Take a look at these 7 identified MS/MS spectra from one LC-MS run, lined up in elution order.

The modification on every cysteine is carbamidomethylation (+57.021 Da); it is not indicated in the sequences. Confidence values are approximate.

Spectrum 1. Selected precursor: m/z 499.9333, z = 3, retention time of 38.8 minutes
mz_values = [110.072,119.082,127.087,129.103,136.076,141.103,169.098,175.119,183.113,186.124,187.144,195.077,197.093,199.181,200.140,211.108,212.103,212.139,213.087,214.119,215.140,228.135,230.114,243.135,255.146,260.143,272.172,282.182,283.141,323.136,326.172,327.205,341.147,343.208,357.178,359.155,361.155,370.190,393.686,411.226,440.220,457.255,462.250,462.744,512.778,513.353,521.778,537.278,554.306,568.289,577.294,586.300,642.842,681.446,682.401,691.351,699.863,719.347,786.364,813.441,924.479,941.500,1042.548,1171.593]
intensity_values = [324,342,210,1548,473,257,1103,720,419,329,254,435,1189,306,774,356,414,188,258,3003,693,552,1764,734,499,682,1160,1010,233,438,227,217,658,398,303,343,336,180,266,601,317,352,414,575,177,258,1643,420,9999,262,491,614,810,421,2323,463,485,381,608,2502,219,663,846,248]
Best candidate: VNLETQMKPNAPR
Confidence: almost certain, 99%
Ion assignments: y5 at 554.306, b2 at 214.119, y7 at 813.441, y6 at 682.401, TQ internal at 230.114, y9(2+) at 521.778, b2-17 at 197.093, y2 at 272.172, AP internal at 169.098, y9 at 1042.548, y11(2+) at 642.842, NL-28 internal at 200.140, LE internal at 243.135, y1 at 175.119, LE-28 internal at 215.140, MK internal at 260.143, y8 at 941.500, ETQ-18 internal at 341.147, y10(2+) at 586.300, y8-17(2+) at 462.744, NL internal at 228.135, y2-17 at 255.146, y10-18(2+) at 577.294, y12(2+) at 699.863, y12-17(2+) at 691.351, y5-17 at 537.278, PN internal at 212.103, y3 at 343.208, y4 at 457.255, ETQ internal at 359.155, TQM internal at 361.155, a2 at 186.124, NLE internal at 357.178, AP-28 internal at 141.103, y10 at 1171.593, PNA internal at 283.141, y8-17 at 924.479, b3 at 327.205, y9-18(2+) at 512.778

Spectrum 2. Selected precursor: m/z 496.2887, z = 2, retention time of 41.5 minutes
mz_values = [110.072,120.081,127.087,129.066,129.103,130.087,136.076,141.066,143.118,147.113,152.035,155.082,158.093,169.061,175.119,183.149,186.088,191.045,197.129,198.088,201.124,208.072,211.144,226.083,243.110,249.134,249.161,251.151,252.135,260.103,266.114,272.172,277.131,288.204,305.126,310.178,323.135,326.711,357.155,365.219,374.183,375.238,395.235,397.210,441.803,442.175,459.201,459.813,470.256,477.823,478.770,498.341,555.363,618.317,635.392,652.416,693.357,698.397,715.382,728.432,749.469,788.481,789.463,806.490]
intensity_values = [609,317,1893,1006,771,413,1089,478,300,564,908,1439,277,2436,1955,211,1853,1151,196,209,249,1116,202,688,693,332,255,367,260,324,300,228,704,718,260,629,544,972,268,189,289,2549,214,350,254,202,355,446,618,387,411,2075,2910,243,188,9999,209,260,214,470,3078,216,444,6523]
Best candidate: GQGPPGPILR
Confidence: almost certain, 99%
Ion assignments: y6 at 652.416, y8 at 806.490, y7 at 749.469, y5 at 555.363, y7(2+) at 375.238, b2-17 at 169.061, y4 at 498.341, y1 at 175.119, GP-28 internal at 127.087, b2 at 186.088, GP internal at 155.082, y6(2+) at 326.711, y2 at 288.204, b3 at 243.110, b3-17 at 226.083, b4-17 at 323.135, y8-17 at 789.463, a2 at 158.093, GPP internal at 252.135, y8-17(2+) at 395.235, PI-28 internal at 183.149, PI internal at 211.144, PGPI internal at 365.219, y6-17 at 635.392

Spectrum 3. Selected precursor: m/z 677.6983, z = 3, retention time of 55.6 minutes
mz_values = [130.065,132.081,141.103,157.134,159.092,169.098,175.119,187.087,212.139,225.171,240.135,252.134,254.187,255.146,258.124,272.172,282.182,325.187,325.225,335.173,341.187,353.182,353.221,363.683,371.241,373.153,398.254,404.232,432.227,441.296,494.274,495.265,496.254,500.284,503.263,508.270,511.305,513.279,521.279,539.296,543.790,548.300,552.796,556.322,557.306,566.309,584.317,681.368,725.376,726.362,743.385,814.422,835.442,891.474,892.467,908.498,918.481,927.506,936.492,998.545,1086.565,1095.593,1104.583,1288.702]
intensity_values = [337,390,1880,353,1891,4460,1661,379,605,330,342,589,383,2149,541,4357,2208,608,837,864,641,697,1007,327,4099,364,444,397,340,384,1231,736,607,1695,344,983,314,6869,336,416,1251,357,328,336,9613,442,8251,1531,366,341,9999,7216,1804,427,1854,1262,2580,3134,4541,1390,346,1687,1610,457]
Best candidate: RLQDAPPGTPAIAWGEVPR
Confidence: almost certain, 99%
Ion assignments: y6 at 743.385, y5 at 557.306, b5 at 584.317, y7 at 814.422, b4 at 513.279, b9 at 936.492, AP internal at 169.098, y2 at 272.172, y3 at 371.241, y8 at 927.506, b9-18 at 918.481, PAI internal at 282.182, y2-17 at 255.146, imm. W at 159.092, AP-28 internal at 141.103, b8 at 835.442, y4 at 500.284, y10 at 1095.593, y1 at 175.119, b11 at 1104.583, b6 at 681.368, y9 at 998.545, a9 at 908.498, b11-18(2+) at 543.790, PAIA internal at 353.221, b10-18(2+) at 508.270, b4-18 at 495.265, PPGT internal at 353.182, b6(2+) at 341.187, b4-17 at 496.254, PPG internal at 252.134, AW internal at 258.124, b13 at 1288.702, b3 at 398.254, b5-18 at 566.309, y5-18 at 539.296, y6-18 at 725.376, WGE internal at 373.153, y10(2+) at 548.300, b11-18 at 1086.565, y6-17 at 726.362, a5 at 556.322, b11(2+) at 552.796, y6-17(2+) at 363.683

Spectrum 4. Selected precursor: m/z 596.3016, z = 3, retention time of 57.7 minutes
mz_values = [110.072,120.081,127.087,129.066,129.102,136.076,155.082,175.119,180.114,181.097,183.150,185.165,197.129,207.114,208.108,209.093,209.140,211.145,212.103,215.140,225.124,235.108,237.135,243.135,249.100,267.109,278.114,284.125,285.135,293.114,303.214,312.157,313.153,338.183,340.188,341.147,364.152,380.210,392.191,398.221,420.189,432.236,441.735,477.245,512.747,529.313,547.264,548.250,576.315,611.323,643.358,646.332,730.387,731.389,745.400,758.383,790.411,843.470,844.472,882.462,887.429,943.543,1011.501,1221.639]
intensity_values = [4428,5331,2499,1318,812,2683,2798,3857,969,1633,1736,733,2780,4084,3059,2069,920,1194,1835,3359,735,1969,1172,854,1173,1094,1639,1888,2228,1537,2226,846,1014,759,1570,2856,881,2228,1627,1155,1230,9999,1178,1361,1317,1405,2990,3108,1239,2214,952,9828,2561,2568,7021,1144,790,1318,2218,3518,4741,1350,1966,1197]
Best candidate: QPGPGEPLEHVVDWAR
Confidence: almost certain, 99%
Ion assignments: y3 at 432.236, y5 at 646.332, y6 at 745.400, b9-18 at 887.429, imm. H at 110.072, y1 at 175.119, y7 at 882.462, LE-28 internal at 215.140, b6-18 at 548.250, b2-18 at 208.108, y4 at 547.264, GPGE internal at 341.147, PG internal at 155.082, PG-28 internal at 127.087, y10(2+) at 611.323, b2-17 at 209.093, y8 at 1011.501, PGE internal at 284.125, GPG internal at 212.103, PL-28 internal at 183.150, EPL internal at 340.188, PLEH internal at 477.245, b10-18(2+) at 512.747, PLEHV internal at 576.315, b5-17 at 420.189, y10 at 1221.639, PL internal at 211.145, y7(2+) at 441.735, EH-18 internal at 249.100, HV internal at 237.135, b8-18 at 758.383, EH internal at 267.109, HV-28 internal at 209.140, LE internal at 243.135, LE-18 internal at 225.124

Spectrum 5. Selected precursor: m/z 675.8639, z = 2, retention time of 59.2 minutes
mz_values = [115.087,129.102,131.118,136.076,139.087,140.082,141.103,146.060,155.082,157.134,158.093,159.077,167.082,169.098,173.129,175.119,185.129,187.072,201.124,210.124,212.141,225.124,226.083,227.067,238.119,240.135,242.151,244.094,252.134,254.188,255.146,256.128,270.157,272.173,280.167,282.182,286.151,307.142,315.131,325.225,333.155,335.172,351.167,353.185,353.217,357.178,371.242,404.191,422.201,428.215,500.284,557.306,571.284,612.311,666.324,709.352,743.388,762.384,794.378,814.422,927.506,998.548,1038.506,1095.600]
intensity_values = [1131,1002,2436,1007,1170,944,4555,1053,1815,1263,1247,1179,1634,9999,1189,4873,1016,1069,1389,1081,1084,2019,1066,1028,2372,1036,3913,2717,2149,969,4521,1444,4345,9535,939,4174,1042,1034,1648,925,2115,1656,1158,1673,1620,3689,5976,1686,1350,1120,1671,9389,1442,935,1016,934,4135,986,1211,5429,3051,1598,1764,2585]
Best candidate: PGTPAIAWGEVPR
Confidence: almost certain, 99%
Ion assignments: PA internal at 169.098, y2 at 272.173, y5 at 557.306, y3 at 371.242, y7 at 814.422, y1 at 175.119, PA-28 internal at 141.103, y2-17 at 255.146, PAI internal at 282.182, y6 at 743.388, y8 at 927.506, y10 at 1095.600, b3-18 at 238.119, b2 at 155.082, b4 at 353.185, y4 at 500.284, b4-18 at 335.172, PAIA internal at 353.217, y9 at 998.548, b3 at 256.128, AI-28 internal at 157.134, y1-17 at 158.093, GT internal at 159.077, GE internal at 187.072, AI internal at 185.129

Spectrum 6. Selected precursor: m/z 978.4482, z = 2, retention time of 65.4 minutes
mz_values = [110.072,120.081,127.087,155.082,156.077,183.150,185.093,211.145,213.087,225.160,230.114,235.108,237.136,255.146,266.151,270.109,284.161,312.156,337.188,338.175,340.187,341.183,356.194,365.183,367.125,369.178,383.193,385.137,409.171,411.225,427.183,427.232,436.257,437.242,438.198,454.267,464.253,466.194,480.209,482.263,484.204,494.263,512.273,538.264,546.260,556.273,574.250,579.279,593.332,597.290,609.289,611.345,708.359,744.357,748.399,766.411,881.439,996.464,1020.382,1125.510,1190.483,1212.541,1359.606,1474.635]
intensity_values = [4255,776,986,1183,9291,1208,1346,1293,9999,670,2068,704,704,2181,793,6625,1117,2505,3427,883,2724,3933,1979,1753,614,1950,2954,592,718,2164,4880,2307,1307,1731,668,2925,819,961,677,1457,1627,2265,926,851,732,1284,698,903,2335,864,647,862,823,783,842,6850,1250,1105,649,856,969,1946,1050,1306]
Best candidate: LGPDVDFSEDDPLEATVH
Confidence: almost certain, 99%
Ion assignments: PD internal at 213.087, y1 at 156.077, y7 at 766.411, GPD internal at 270.109, PDVD internal at 427.183, imm. H at 110.072, b4 at 383.193, a5 at 454.267, PLE internal at 340.187, PDV internal at 312.156, y4 at 427.232, y2 at 255.146, PLEA internal at 411.225, y3 at 356.194, GPDV internal at 369.178, y11 at 1212.541, b4-18 at 365.183, b5 at 482.263, PD-28 internal at 185.093, y13 at 1474.635, PL internal at 211.145, y5 at 556.273, y8 at 881.439, PL-28 internal at 183.150, GP internal at 155.082, y9 at 996.464, y12 at 1359.606, GP-28 internal at 127.087, b11 at 1190.483, PLEAT internal at 512.273, b6-18 at 579.279, b6 at 597.290, PLEATV internal at 611.345, y10 at 1125.510, y5-18 at 538.264, y7-18 at 748.399, b5-18 at 464.253, b7 at 744.357, imm. F at 120.081, FS internal at 235.108, y2-18 at 237.136, PDVDF internal at 574.250

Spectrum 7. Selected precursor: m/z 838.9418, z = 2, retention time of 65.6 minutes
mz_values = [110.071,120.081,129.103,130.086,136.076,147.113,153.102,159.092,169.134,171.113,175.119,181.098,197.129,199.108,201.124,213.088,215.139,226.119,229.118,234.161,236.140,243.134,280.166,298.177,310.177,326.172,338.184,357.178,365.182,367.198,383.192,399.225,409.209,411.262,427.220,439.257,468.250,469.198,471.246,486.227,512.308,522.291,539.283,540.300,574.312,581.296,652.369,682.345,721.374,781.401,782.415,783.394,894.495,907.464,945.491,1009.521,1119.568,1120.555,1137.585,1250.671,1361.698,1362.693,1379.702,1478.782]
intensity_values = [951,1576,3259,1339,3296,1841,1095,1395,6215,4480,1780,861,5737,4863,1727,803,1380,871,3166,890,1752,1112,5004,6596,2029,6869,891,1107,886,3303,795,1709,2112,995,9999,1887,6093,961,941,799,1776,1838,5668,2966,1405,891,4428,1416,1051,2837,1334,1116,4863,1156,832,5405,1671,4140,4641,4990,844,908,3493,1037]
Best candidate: TPVEIQDLELATGYK
Confidence: almost certain, 99%
Ion assignments: b4 at 427.220, PVE internal at 326.172, b3 at 298.177, PV-28 internal at 169.134, y4 at 468.250, PV internal at 197.129, y5 at 539.283, y9 at 1009.521, b3-18 at 280.166, y11 at 1250.671, b2 at 199.108, y8 at 894.495, y10 at 1137.585, a2 at 171.113, y6 at 652.369, y10-17 at 1120.555, y12 at 1379.702, y3 at 367.198, imm. Y at 136.076, y1-18 at 129.103, VE internal at 229.118, b5 at 540.300, y7 at 781.401, b4-18 at 409.209, y2 at 310.177, PVEI internal at 439.257, y1 at 147.113, b5-18 at 522.291, a5 at 512.308, VE-28 internal at 201.124, a4 at 399.225, y10-18 at 1119.568, PVEIQD internal at 682.345, EI-28 internal at 215.139, y1-17 at 130.086, b7 at 783.394, EI internal at 243.134, IQD internal at 357.178, y13 at 1478.782, DLEL internal at 471.246, y12-17 at 1362.693, b2-18 at 181.098, y12-18 at 1361.698

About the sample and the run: The sample was obtained from Homo sapiens. Peptide fragmentation: HCD.